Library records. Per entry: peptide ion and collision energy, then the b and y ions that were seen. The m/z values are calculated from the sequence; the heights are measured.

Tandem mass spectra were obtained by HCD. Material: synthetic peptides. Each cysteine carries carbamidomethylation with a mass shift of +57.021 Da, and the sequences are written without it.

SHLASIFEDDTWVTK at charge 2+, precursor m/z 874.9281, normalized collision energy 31
147.113 <10> "y1"
225.098 <100> "b2"
248.160 <23> "y2"
338.182 <57> "b3"
347.229 <6> "y3"
409.219 <17> "b4"
496.251 <10> "b5"
533.308 <7> "y4"
609.336 <3> "b6"
634.356 <10> "y5"
749.383 <2> "y6"
756.404 <2> "b7"
864.410 <5> "y7"
993.452 <3> "y8"
1000.473 <2> "b9"
1140.521 <14> "y9"
1216.548 <2> "b11"
1253.605 <2> "y10"
1340.637 <7> "y11"
1411.674 <13> "y12"
1524.758 <8> "y13"

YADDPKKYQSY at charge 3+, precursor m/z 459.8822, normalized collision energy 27
182.081 <3> "y1"
235.108 <14> "b2"
269.113 <4> "y2"
350.135 <7> "b3"
397.172 <1> "y3"
408.716 <1> "y6^2+"
457.243 <100> "y7^2+"
465.162 <21> "b4"
491.237 <1> "b8^2+"
514.756 <2> "y8^2+"
555.267 <1> "b9^2+"
560.235 <1> "y4"
572.269 <10> "y9^2+"
598.783 <1> "b10^2+"
607.788 <30> "y10^2+"
688.330 <4> "y5"
816.425 <4> "y6"
818.404 <1> "b7"
913.478 <1> "y7"

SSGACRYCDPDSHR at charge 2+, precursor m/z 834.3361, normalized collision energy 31
175.119 <17> "y1"
312.178 <3> "y2"
399.210 <40> "y3"
603.259 <1> "y9^2+"
611.290 <99> "y5"
619.262 <2> "b6"
726.317 <2> "y6"
747.304 <1> "y12^2+"
782.325 <1> "b7"
886.347 <1> "y7"
1049.411 <3> "y8"
1057.383 <100> "b9"
1269.462 <21> "b11"
1356.494 <2> "b12"
1493.553 <5> "b13"

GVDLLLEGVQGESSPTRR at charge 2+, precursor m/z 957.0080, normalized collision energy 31
157.097 <2> "b2"
175.119 <26> "y1"
272.124 <22> "b3"
385.208 <19> "b4"
498.292 <15> "b5"
529.320 <4> "y4"
558.791 <2> "y10^2+"
587.302 <55> "y11^2+"
611.376 <5> "b6"
616.353 <2> "y5"
651.823 <7> "y12^2+"
703.385 <10> "y6"
708.365 <8> "y13^2+"
740.419 <3> "b7"
764.908 <7> "y14^2+"
797.440 <3> "b8"
821.450 <100> "y15^2+"
878.963 <7> "y16^2+"
889.449 <3> "y8"
896.509 <2> "b9"
1017.507 <7> "y9"
1116.576 <2> "y10"
1173.597 <10> "y11"
1210.631 <2> "b12"
1302.640 <6> "y12"
1415.724 <3> "y13"
1738.897 <7> "b17"
1756.919 <4> "y16"

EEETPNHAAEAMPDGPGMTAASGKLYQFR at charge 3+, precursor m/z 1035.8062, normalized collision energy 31
175.119 <28> "y1"
450.246 <20> "y3"
499.775 <12> "y8^2+"
535.293 <13> "y9^2+"
613.309 <38> "y4"
621.336 <16> "y11^2+"
726.393 <26> "y5"
763.893 <36> "y14^2+"
792.404 <70> "y15^2+"
837.337 <16> "b7"
854.488 <17> "y6"
867.357 <14> "b17^2+"
898.443 <94> "y17^2+"
908.374 <27> "b8"
911.510 <42> "y7"
963.964 <15> "y18^2+"
979.412 <16> "b9"
998.542 <78> "y8"
1069.579 <85> "y9"
1108.454 <27> "b10"
1140.616 <99> "y10"
1179.491 <61> "b11"
1241.664 <100> "y11"
1247.055 <12> "b25^2+"
1310.532 <86> "b12"
1372.704 <25> "y12"
1429.726 <23> "y13"
1522.611 <14> "b14"
1526.778 <18> "y14"
1579.633 <13> "b15"
1795.880 <21> "y17"

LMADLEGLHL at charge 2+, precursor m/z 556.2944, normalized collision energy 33
132.102 <5> "y1"
245.132 <37> "b2"
269.161 <80> "y2"
316.169 <4> "b3"
382.245 <5> "y3"
431.196 <5> "b4"
439.266 <22> "y4"
568.309 <16> "y5"
681.393 <24> "y6"
730.344 <2> "b7"
796.420 <30> "y7"
867.457 <100> "y8"
980.487 <4> "b9"
998.498 <24> "y9"

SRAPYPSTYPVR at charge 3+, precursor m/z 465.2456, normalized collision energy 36
158.092 <2> "b3^2+"
175.119 <35> "y1"
186.124 <13> "y3^2+"
206.619 <2> "b4^2+"
244.140 <20> "b2"
274.187 <6> "y2"
315.178 <77> "b3"
371.240 <68> "y3"
410.222 <2> "y7^2+"
412.230 <12> "b4"
534.303 <27> "y4"
575.294 <100> "b5"
575.798 <2> "y10^2+"
635.351 <35> "y5"
722.383 <47> "y6"
819.436 <22> "y7"
860.426 <3> "b8"

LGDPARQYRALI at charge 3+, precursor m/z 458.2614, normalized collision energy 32
132.102 <2> "y1"
171.113 <3> "b2"
245.186 <1> "y2"
286.140 <2> "b3"
460.277 <1> "y7^2+"
472.324 <1> "y4"
495.796 <1> "y8^2+"
529.281 <1> "b9^2+"
544.322 <100> "y9^2+"
564.799 <1> "b10^2+"
601.836 <5> "y10^2+"
621.341 <1> "b11^2+"
630.346 <39> "y11^2+"
635.388 <1> "y5"
763.446 <2> "y6"

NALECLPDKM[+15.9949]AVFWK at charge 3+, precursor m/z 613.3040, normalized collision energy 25
147.113 <2> "y1"
186.087 <19> "b2"
299.171 <10> "b3"
333.192 <3> "y2"
428.214 <1> "b4"
463.252 <1> "y7^2+"
480.261 <3> "y3"
569.292 <10> "y9^2+"
625.834 <5> "y10^2+"
650.366 <1> "y5"
705.849 <18> "y11^2+"
770.370 <54> "y12^2+"
826.912 <100> "y13^2+"
862.431 <12> "y14^2+"
1137.576 <5> "y9"

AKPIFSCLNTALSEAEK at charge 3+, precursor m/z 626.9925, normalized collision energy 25
147.113 <7> "y1"
200.139 <59> "b2"
276.155 <4> "y2"
297.192 <1> "b3"
338.679 <4> "y6^2+"
347.193 <8> "y3"
374.198 <2> "y7^2+"
402.707 <4> "b7^2+"
410.276 <6> "b4"
424.722 <6> "y8^2+"
459.249 <2> "b8^2+"
476.235 <9> "y4"
481.743 <2> "y9^2+"
516.271 <7> "b9^2+"
538.285 <1> "y10^2+"
557.345 <9> "b5"
563.267 <59> "y5"
566.795 <20> "b10^2+"
602.313 <5> "b11^2+"
618.300 <3> "y11^2+"
644.377 <3> "b6"
658.855 <1> "b12^2+"
661.816 <2> "y12^2+"
676.351 <100> "y6"
735.351 <4> "y13^2+"
747.388 <59> "y7"
804.407 <18> "b7"
840.419 <33> "y15^2+"
848.436 <39> "y8"
866.932 <1> "b16^2+"
917.491 <13> "b8"
962.479 <30> "y9"
1031.534 <10> "b9"
1075.563 <5> "y10"
1132.582 <2> "b10"
1203.619 <4> "b11"
1235.594 <1> "y11"
1316.703 <1> "b12"
1322.626 <1> "y12"
1469.694 <2> "y13"

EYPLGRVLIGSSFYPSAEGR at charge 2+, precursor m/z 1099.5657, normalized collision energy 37
175.119 <36> "y1"
232.140 <100> "y2"
293.113 <27> "b2"
361.183 <15> "y3"
390.166 <8> "b3"
432.220 <11> "y4"
519.252 <8> "y5"
616.305 <40> "y6"
716.373 <14> "b6"
779.368 <22> "y7"
815.441 <8> "b7"
926.437 <14> "y8"
953.513 <15> "y18^2+"
1035.044 <35> "y19^2+"
1157.522 <77> "y11"
1270.606 <28> "y12"
1383.690 <36> "y13"
1419.763 <14> "b13"
1482.759 <24> "y14"
1582.826 <18> "b14"

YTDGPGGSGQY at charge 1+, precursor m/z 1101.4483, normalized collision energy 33
265.118 <6> "b2"
310.140 <9> "y2"
367.161 <4> "y3"
380.145 <4> "b3"
437.167 <14> "b4"
454.193 <4> "y4"
511.215 <7> "y5"
534.219 <4> "b5"
568.236 <6> "y6"
591.241 <11> "b6"
648.262 <30> "b7"
665.289 <100> "y7"
722.310 <53> "y8"
735.294 <17> "b8"
792.316 <11> "b9"
837.337 <8> "y9"
920.374 <18> "b10"
938.385 <4> "y10"

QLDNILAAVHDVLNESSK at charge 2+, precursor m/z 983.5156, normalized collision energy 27
321.177 <16> "y3"
450.219 <10> "y4"
564.262 <16> "y5"
584.304 <43> "b5"
677.346 <13> "y6"
768.425 <11> "b7"
776.415 <14> "y7"
805.431 <30> "y15^2+"
862.944 <30> "y16^2+"
891.442 <19> "y8"
1028.501 <100> "y9"
1127.569 <53> "y10"
1190.616 <12> "b11"
1198.606 <75> "y11"
1269.643 <87> "y12"
1382.727 <93> "y13"